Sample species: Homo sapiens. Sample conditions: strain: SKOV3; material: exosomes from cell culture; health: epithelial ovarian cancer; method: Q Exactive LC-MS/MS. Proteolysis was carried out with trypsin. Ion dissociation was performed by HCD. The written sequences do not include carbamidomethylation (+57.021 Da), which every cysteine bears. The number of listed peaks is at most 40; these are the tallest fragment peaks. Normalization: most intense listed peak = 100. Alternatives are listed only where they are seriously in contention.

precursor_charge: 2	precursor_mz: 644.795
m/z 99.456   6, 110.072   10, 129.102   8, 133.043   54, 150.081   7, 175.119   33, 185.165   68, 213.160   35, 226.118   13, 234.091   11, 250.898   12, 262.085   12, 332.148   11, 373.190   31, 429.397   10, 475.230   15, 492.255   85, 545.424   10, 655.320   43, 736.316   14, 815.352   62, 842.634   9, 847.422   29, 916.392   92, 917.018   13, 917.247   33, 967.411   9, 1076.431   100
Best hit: VLCTCYPGYR
Est. probability: 99%
Other possibilities: n/a
PTMs: only the fixed ones | Molecular formula: C56H85N15O16S2 | Calculated monoisotopic mass: 1287.5740 Da | Intensity explained: 77% | Backbone bonds with an ion: 6 of 9 | Species: Homo sapiens | Order not fixed by the main ion series: V1-L2, P7-Y9
Assignments:
175.12,y1
492.26,y4
655.32,y5
815.35,y6
916.39,y7
1076.43,y8
213.16,b2
373.19,b3
475.23,y4-17
185.17,a2
234.09,int. CT-28
262.09,int. CT
133.04,immonium C(cam)